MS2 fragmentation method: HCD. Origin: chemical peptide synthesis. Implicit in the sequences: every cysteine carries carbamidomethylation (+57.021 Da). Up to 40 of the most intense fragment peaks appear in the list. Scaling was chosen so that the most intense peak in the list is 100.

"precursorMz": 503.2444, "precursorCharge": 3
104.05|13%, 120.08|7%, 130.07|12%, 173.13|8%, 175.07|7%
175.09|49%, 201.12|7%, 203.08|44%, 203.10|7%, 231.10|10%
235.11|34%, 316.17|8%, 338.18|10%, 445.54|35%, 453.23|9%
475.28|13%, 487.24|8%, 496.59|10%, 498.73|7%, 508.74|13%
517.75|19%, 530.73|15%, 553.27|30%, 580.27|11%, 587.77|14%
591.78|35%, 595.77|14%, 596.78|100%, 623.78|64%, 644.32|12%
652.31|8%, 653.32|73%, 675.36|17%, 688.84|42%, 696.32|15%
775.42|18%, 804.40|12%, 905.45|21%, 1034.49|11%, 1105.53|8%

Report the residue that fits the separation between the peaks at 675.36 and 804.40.
Gap: 129.04 | Match: glutamate (E) | Residue mass: 129.04

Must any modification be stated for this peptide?
None.

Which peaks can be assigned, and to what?
y2 +YR: 338.18
y5 +SHI: 675.36
y6 +E: 804.40
y7 +T: 905.45
y7^2: 453.23
y8 +E: 1034.49
y8^2: 517.75
y9 +A: 1105.53
y9^2: 553.27
y10^2 +S: 596.78
y11^2 +L: 653.32
y12^2 +A: 688.84
b2 +MA: 203.08
b3 +L: 316.17
y8-H2O^2: 508.74
y10-H2O^2: 587.77
y11-H2O^2: 644.32
a2: 175.09
internal LS-CO: 173.13
internal LS: 201.12
internal ET-CO: 203.10
internal ET: 231.10
M immonium: 104.05

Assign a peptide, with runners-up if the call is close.
MALSAETESHIYR
How sure: very high

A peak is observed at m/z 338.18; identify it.
m/z 338.18 is labelled y2, which refers to the last 2 residues (YR), charge 1+.

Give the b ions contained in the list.
b2 and b3.

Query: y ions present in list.
y2, y5, y6, y7, y8, y9, y10, y11 and y12.

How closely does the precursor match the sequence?
The theoretical m/z is 503.2452, which gives an error of -1.5 ppm.